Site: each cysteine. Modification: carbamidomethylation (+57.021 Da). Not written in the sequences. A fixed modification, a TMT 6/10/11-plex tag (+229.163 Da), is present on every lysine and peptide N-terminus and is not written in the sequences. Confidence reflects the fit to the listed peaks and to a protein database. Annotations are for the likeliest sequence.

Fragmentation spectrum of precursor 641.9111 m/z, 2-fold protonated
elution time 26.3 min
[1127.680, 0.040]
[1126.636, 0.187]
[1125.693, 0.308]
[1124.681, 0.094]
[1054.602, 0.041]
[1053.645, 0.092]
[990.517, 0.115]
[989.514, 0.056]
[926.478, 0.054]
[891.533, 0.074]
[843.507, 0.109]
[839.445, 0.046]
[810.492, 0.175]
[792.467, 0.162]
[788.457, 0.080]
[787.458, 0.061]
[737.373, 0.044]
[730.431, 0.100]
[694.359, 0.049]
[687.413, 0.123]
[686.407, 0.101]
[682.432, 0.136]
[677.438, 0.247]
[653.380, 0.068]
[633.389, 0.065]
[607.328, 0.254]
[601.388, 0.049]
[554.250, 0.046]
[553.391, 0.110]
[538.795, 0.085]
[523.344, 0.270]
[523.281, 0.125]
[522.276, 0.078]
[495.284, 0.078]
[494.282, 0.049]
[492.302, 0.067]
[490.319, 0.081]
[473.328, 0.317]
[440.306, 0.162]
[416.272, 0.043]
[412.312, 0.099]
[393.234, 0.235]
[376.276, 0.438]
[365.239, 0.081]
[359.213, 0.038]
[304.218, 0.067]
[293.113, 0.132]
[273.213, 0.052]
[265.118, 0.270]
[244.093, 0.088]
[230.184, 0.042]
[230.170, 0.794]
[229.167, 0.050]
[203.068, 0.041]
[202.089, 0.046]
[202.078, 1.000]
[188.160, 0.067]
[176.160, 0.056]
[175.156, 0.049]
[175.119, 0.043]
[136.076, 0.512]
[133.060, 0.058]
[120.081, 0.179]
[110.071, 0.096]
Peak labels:
230.170,cleaved tag
376.276,y1+
412.312,a2+
440.306,b2+
473.328,y2+
553.391,b3+
601.388,y3+
633.389,precursor-NH3++
682.432,b4+
730.431,y4+
810.492,b5+
843.507,y5+
Leading candidate: PIIEQPK
How sure: 98%
Mods: only the fixed ones
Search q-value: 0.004
Residues the ladder does not order: P1-I2

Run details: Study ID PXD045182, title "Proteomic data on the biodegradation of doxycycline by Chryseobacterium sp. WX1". The biological source of the sample is Chryseobacterium sp. P567. Experimental condition: strain: WX1; material: cells; time: 24 h; medium: doxycycline degradation medium. Protein cleavage by trypsin. Note that the data were acquired on Orbitrap Exploris 480 with HCD fragmentation.